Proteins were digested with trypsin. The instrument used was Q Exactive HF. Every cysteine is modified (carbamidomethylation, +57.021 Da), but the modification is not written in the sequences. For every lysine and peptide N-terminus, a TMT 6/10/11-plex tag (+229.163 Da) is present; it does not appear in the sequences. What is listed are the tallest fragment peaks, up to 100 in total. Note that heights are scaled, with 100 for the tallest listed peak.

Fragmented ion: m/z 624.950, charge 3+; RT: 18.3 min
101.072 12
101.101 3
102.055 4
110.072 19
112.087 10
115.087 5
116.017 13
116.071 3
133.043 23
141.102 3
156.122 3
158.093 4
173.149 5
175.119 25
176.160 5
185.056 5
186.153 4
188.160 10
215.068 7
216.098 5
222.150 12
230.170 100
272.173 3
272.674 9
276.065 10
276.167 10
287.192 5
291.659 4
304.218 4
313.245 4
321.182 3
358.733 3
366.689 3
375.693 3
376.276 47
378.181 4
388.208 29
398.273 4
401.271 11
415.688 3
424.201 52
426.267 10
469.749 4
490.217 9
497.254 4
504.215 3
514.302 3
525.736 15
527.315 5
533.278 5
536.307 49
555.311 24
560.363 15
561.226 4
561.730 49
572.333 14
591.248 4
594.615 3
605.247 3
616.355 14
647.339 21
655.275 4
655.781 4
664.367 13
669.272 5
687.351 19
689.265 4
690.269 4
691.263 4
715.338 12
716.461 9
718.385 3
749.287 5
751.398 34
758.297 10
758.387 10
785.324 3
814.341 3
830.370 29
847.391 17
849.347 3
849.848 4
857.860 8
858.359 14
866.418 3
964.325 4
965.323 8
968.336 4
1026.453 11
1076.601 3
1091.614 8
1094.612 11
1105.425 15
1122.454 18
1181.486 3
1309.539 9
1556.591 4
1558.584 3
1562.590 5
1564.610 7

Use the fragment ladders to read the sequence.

A precursor at m/z 624.950 with charge 3+ means a neutral mass of 1871.828 Da.

y ions: C-terminus first, starting mass water plus a proton (19.018):
y1 376.276: +357.258 = K(+229.16)
y2 536.307: +160.031 = C(+57.02)
y3 664.367: +128.060 = Q
y4 751.398: +87.031 = S
y5 866.418: +115.020 = D
y6 1026.453: +160.035 = C(+57.02)
What is left from the last y ion to MH+: 846.38 = a gap, not read here

b ladder, starting at 1.007 for a proton, read from the N-terminus:
b1 287.192: +286.185 = G with the terminal +229.16
b3 572.333: +285.141 = perhaps E + R, or V + W (order unknown)
b5 847.391: +275.058 = perhaps C(+57.02) + D (order unknown)
b7 1122.454: +275.063 = perhaps C(+57.02) + D (order unknown)

Combined: G[285.141 Da][275.058 Da]CDSQCK. These steps give only the mass of each gap.

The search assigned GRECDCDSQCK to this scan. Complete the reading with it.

285.141: RE, 285.144 by calculation
275.058: C[Carbamidomethyl]D, 275.058 by calculation
The peptide's calculated mass is 1871.833 Da.

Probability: 90%
Fragment annotation:
y1+ 376.276
y2+ 536.307
y3+ 664.367
y4+ 751.398
y5+ 866.418
y6+ 1026.453
b1+ 287.192
b2++ 222.150
b3+ 572.333
b4++ 366.689
b5+ 847.391
b5++ 424.201
b6++ 504.215
b7+ 1122.454
b7++ 561.730
b8++ 605.247
b9++ 669.272
b10++ 749.287
y3-NH3+ 647.339
y10-NH3++ 785.324
b2-NH3+ 426.267
b3-NH3+ 555.311
b4-NH3+ 715.338
b5-NH3+ 830.370
b5-NH3++ 415.688
b7-NH3+ 1105.425
internal SQ 216.098
internal CD 276.065
immonium Q 101.072
immonium E 102.055
immonium R-NH3 112.087
immonium C(cam) 133.043
intact tag 230.170